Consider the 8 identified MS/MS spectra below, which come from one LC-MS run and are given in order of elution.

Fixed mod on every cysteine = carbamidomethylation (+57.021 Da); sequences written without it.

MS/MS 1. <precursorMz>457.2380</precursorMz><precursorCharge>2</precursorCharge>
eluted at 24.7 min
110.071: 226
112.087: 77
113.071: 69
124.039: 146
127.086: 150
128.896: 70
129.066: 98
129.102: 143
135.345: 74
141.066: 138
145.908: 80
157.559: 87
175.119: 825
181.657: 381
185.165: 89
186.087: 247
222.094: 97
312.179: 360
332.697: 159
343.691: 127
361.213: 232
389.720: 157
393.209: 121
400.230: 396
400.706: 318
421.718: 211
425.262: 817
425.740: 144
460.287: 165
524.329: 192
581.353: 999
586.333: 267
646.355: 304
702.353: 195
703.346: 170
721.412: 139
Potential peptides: {"AGGM[Oxidation]GVLHR": "99%"}
Fragment matches:
110.071: 226 [imm H]
112.087: 77 [imm R-NH3]
113.071: 69 [?]
124.039: 146 [?]
127.086: 150 [?]
128.896: 70 [?]
129.066: 98 [b2+]
129.102: 143 [?]
135.345: 74 [?]
141.066: 138 [?]
145.908: 80 [?]
157.559: 87 [?]
175.119: 825 [y1+]
181.657: 381 [?]
185.165: 89 [?]
186.087: 247 [b3+]
222.094: 97 [?]
312.179: 360 [y2+]
332.697: 159 [?]
343.691: 127 [?]
361.213: 232 [?]
389.720: 157 [y8-CH4SO++]
393.209: 121 [y7++]
400.230: 396 [?]
400.706: 318 [?]
421.718: 211 [y8++]
425.262: 817 [y3+]
425.740: 144 [?]
460.287: 165 [?]
524.329: 192 [y4+]
581.353: 999 [y5+]
586.333: 267 [?]
646.355: 304 [?]
702.353: 195 [?]
703.346: 170 [?]
721.412: 139 [y7-CH4SO+]

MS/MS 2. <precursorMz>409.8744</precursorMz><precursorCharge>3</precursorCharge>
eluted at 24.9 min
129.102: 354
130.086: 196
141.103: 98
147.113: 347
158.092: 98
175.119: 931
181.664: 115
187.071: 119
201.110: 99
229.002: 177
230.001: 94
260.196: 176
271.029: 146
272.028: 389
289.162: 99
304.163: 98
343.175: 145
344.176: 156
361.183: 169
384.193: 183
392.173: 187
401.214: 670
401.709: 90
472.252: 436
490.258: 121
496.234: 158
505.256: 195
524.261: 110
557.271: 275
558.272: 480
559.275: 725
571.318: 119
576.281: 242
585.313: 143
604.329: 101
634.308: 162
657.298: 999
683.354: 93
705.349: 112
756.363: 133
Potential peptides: {"RGPSGSDVAPER": "90%"}
Fragment matches:
129.102: 354 [?]
130.086: 196 [?]
141.103: 98 [?]
147.113: 347 [?]
158.092: 98 [y1-NH3+]
175.119: 931 [y1+]
181.664: 115 [?]
187.071: 119 [?]
201.110: 99 [y3++]
229.002: 177 [?]
230.001: 94 [?]
260.196: 176 [?]
271.029: 146 [?]
272.028: 389 [?]
289.162: 99 [?]
304.163: 98 [y2+]
343.175: 145 [?]
344.176: 156 [?]
361.183: 169 [?]
384.193: 183 [y3-NH3+]
392.173: 187 [?]
401.214: 670 [y3+]
401.709: 90 [?]
472.252: 436 [y4+]
490.258: 121 [?]
496.234: 158 [?]
505.256: 195 [?]
524.261: 110 [b6-H2O+]
557.271: 275 [?]
558.272: 480 [?]
559.275: 725 [?]
571.318: 119 [y5+]
576.281: 242 [?]
585.313: 143 [?]
604.329: 101 [?]
634.308: 162 [?]
657.298: 999 [b7+]
683.354: 93 [?]
705.349: 112 [?]
756.363: 133 [b8+]

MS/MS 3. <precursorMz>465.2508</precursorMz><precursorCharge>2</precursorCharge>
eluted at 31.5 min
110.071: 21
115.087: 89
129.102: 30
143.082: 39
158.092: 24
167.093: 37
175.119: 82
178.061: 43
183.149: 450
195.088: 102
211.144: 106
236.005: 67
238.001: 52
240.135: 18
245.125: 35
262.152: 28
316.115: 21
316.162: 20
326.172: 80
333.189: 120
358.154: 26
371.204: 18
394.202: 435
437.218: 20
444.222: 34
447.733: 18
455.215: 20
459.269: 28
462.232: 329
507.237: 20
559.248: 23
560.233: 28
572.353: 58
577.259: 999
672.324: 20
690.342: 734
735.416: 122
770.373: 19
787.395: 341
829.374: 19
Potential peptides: {"GHYIANVR": "90%"}
Fragment matches:
110.071: 21 [imm H]
115.087: 89 [?]
129.102: 30 [?]
143.082: 39 [?]
158.092: 24 [y1-NH3+]
167.093: 37 [a2+]
175.119: 82 [y1+]
178.061: 43 [?]
183.149: 450 [?]
195.088: 102 [b2+]
211.144: 106 [?]
236.005: 67 [?]
238.001: 52 [?]
240.135: 18 [?]
245.125: 35 [?]
262.152: 28 [?]
316.115: 21 [?]
316.162: 20 [?]
326.172: 80 [?]
333.189: 120 [?]
358.154: 26 [b3+]
371.204: 18 [y3-NH3+]
394.202: 435 [?]
437.218: 20 [?]
444.222: 34 [?]
447.733: 18 [?]
455.215: 20 [?]
459.269: 28 [y4+]
462.232: 329 [?]
507.237: 20 [?]
559.248: 23 [?]
560.233: 28 [?]
572.353: 58 [y5+]
577.259: 999 [?]
672.324: 20 [?]
690.342: 734 [?]
735.416: 122 [y6+]
770.373: 19 [?]
787.395: 341 [?]
829.374: 19 [?]
Likely also present: AAPLDEASR/2 at m/z 465.24, with b2+ (143.082), b3+ (240.135), y2+ (262.152), y3+ (333.189), y4+ (462.232), y5+ (577.259), y6+ (690.342), y7+ (787.395)

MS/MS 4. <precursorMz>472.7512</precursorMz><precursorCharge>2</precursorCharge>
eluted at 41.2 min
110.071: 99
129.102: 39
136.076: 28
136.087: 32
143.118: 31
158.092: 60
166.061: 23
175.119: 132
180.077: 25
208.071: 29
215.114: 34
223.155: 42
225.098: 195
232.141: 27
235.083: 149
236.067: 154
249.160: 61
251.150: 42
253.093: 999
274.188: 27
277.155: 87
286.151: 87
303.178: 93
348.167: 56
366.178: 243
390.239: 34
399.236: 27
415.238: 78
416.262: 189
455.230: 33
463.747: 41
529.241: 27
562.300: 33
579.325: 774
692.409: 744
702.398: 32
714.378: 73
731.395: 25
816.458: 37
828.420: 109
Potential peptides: {"DHLYIAGR": "99%"}
Fragment matches:
110.071: 99 [imm H]
129.102: 39 [?]
136.076: 28 [imm Y]
136.087: 32 [?]
143.118: 31 [?]
158.092: 60 [y1-NH3+]
166.061: 23 [?]
175.119: 132 [y1+]
180.077: 25 [?]
208.071: 29 [?]
215.114: 34 [y2-NH3+]
223.155: 42 [HL-CO internal]
225.098: 195 [a2+]
232.141: 27 [y2+]
235.083: 149 [b2-H2O+]
236.067: 154 [?]
249.160: 61 [LY-CO internal]
251.150: 42 [HL internal]
253.093: 999 [b2+]
274.188: 27 [?]
277.155: 87 [LY internal]
286.151: 87 [y3-NH3+]
303.178: 93 [y3+]
348.167: 56 [b3-H2O+]
366.178: 243 [b3+]
390.239: 34 [LYI internal]
399.236: 27 [y4-NH3+]
415.238: 78 [y7++]
416.262: 189 [y4+]
455.230: 33 [?]
463.747: 41 [precursor-H2O++]
529.241: 27 [b4+]
562.300: 33 [y5-NH3+]
579.325: 774 [y5+]
692.409: 744 [y6+]
702.398: 32 [?]
714.378: 73 [?]
731.395: 25 [?]
816.458: 37 [?]
828.420: 109 [?]

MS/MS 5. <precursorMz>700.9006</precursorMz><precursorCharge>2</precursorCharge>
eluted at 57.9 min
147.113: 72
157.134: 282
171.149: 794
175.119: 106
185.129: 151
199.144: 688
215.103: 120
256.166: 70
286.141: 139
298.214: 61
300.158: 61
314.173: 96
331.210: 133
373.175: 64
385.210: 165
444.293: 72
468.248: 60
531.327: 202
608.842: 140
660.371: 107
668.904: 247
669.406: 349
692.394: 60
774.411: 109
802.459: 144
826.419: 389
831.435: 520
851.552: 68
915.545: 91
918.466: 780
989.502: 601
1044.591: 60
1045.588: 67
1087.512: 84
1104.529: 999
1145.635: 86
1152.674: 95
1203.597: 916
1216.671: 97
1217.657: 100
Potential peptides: {"AIATEIGRPVM[Oxidation]VK": "90%"}
Fragment matches:
147.113: 72 [y1+]
157.134: 282 [a2+]
171.149: 794 [?]
175.119: 106 [?]
185.129: 151 [b2+]
199.144: 688 [?]
215.103: 120 [?]
256.166: 70 [b3+]
286.141: 139 [?]
298.214: 61 [?]
300.158: 61 [?]
314.173: 96 [?]
331.210: 133 [?]
373.175: 64 [?]
385.210: 165 [?]
444.293: 72 [?]
468.248: 60 [b5-H2O+]
531.327: 202 [?]
608.842: 140 [y11++]
660.371: 107 [?]
668.904: 247 [precursor-CH4SO++]
669.406: 349 [precursor-CH4SO++ isotope]
692.394: 60 [precursor-NH3++]
774.411: 109 [?]
802.459: 144 [y7+]
826.419: 389 [?]
831.435: 520 [?]
851.552: 68 [y8-CH4SO+]
915.545: 91 [y8+]
918.466: 780 [?]
989.502: 601 [?]
1044.591: 60 [y9+]
1045.588: 67 [y9+ isotope]
1087.512: 84 [?]
1104.529: 999 [?]
1145.635: 86 [y10+]
1152.674: 95 [y11-CH4SO+]
1203.597: 916 [?]
1216.671: 97 [y11+]
1217.657: 100 [?]
Likely also present: VVVDASGNESIGVR/2 at m/z 701.37, with y1+ (175.119), b2+ (199.144), b3+ (298.214), y3+ (331.210), y4+ (444.293), y5+ (531.327), y6+ (660.371), y7+ (774.411), y8+ (831.435), y9+ (918.466), y10+ (989.502), y11+ (1104.529), y12+ (1203.597)

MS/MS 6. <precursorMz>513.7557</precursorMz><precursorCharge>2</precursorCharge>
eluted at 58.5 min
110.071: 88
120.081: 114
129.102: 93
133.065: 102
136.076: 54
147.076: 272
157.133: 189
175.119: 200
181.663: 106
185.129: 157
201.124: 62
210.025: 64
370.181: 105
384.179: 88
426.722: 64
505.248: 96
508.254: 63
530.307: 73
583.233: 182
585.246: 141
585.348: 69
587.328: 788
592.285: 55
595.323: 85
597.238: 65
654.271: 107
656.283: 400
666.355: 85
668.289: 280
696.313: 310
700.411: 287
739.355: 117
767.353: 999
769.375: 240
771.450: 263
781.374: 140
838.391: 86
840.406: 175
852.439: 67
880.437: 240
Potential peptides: {"VCHDALALAG": "90%"}
Fragment matches:
110.071: 88 [imm H]
120.081: 114 [?]
129.102: 93 [?]
133.065: 102 [?]
136.076: 54 [?]
147.076: 272 [y2+]
157.133: 189 [?]
175.119: 200 [?]
181.663: 106 [?]
185.129: 157 [?]
201.124: 62 [?]
210.025: 64 [?]
370.181: 105 [?]
384.179: 88 [b7++]
426.722: 64 [?]
505.248: 96 [precursor-NH3++]
508.254: 63 [?]
530.307: 73 [?]
583.233: 182 [b5+]
585.246: 141 [?]
585.348: 69 [?]
587.328: 788 [?]
592.285: 55 [?]
595.323: 85 [?]
597.238: 65 [?]
654.271: 107 [?]
656.283: 400 [?]
666.355: 85 [?]
668.289: 280 [?]
696.313: 310 [b6+]
700.411: 287 [?]
739.355: 117 [a7+]
767.353: 999 [b7+]
769.375: 240 [?]
771.450: 263 [?]
781.374: 140 [?]
838.391: 86 [?]
840.406: 175 [?]
852.439: 67 [a8+]
880.437: 240 [b8+]

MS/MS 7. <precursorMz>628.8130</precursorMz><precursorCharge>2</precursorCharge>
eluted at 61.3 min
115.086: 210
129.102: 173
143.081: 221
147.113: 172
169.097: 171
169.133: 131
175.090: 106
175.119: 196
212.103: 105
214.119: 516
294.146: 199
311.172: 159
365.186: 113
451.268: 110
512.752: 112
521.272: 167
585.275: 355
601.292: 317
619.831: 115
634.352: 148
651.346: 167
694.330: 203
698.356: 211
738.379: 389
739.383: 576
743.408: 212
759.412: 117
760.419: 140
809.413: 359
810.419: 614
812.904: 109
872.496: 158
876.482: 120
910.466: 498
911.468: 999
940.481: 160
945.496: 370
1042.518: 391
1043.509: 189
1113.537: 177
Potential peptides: {"ASSAELIGYAM[Oxidation]K": "90%"}
Fragment matches:
115.086: 210 [?]
129.102: 173 [y1-H2O+]
143.081: 221 [?]
147.113: 172 [y1+]
169.097: 171 [?]
169.133: 131 [?]
175.090: 106 [?]
175.119: 196 [?]
212.103: 105 [?]
214.119: 516 [?]
294.146: 199 [y2+]
311.172: 159 [?]
365.186: 113 [y3+]
451.268: 110 [?]
512.752: 112 [?]
521.272: 167 [y5-CH4SO+]
585.275: 355 [y5+]
601.292: 317 [?]
619.831: 115 [?]
634.352: 148 [y6-CH4SO+]
651.346: 167 [?]
694.330: 203 [?]
698.356: 211 [y6+]
738.379: 389 [?]
739.383: 576 [?]
743.408: 212 [?]
759.412: 117 [?]
760.419: 140 [?]
809.413: 359 [?]
810.419: 614 [?]
812.904: 109 [?]
872.496: 158 [?]
876.482: 120 [y8-CH4SO+]
910.466: 498 [?]
911.468: 999 [?]
940.481: 160 [y8+]
945.496: 370 [?]
1042.518: 391 [?]
1043.509: 189 [?]
1113.537: 177 [?]
Likely also present: AAAMTASAEYLR/2 at m/z 627.81, with b2+ (143.081), y1+ (175.119), b3+ (214.119), y3+ (451.268), y5+ (651.346), y6+ (738.379), y7+ (809.413), y8+ (910.466)

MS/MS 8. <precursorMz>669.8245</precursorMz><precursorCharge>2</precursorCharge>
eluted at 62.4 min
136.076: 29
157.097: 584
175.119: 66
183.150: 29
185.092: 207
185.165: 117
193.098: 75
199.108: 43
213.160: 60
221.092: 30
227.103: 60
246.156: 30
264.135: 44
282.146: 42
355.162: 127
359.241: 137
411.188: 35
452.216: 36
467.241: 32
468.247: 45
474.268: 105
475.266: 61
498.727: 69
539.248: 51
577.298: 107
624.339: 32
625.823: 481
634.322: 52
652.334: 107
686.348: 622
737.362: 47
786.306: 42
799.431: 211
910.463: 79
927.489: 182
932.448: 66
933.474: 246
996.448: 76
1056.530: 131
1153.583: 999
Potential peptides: {"GYGQPVFDGSGVR": "90%"}
Fragment matches:
136.076: 29 [imm Y]
157.097: 584 [?]
175.119: 66 [y1+]
183.150: 29 [?]
185.092: 207 [?]
185.165: 117 [?]
193.098: 75 [a2+]
199.108: 43 [?]
213.160: 60 [?]
221.092: 30 [b2+]
227.103: 60 [?]
246.156: 30 [?]
264.135: 44 [?]
282.146: 42 [?]
355.162: 127 [?]
359.241: 137 [?]
411.188: 35 [?]
452.216: 36 [?]
467.241: 32 [y9++]
468.247: 45 [?]
474.268: 105 [?]
475.266: 61 [y5+]
498.727: 69 [?]
539.248: 51 [?]
577.298: 107 [?]
624.339: 32 [?]
625.823: 481 [?]
634.322: 52 [?]
652.334: 107 [?]
686.348: 622 [?]
737.362: 47 [y7+]
786.306: 42 [?]
799.431: 211 [?]
910.463: 79 [?]
927.489: 182 [?]
932.448: 66 [?]
933.474: 246 [y9+]
996.448: 76 [?]
1056.530: 131 [?]
1153.583: 999 [?]
Likely also present: SPPEQLPDDIAR/2 at m/z 669.34, with b2+ (185.092), y2+ (246.156), b3+ (282.146), y3+ (359.241), b4+ (411.188), y4+ (474.268), b5+ (539.248), b6+ (652.334), y6+ (686.348), y7+ (799.431), y8+ (927.489), y9+ (1056.530), y10+ (1153.583)

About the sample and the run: Sampled organism(s): Mycobacterium tuberculosis H37Rv. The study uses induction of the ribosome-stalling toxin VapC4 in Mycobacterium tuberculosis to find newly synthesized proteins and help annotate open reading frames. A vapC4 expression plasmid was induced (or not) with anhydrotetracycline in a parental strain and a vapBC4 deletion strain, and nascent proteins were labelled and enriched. Digest: trypsin. The mass spectrometer used for acquisition was Orbitrap Eclipse.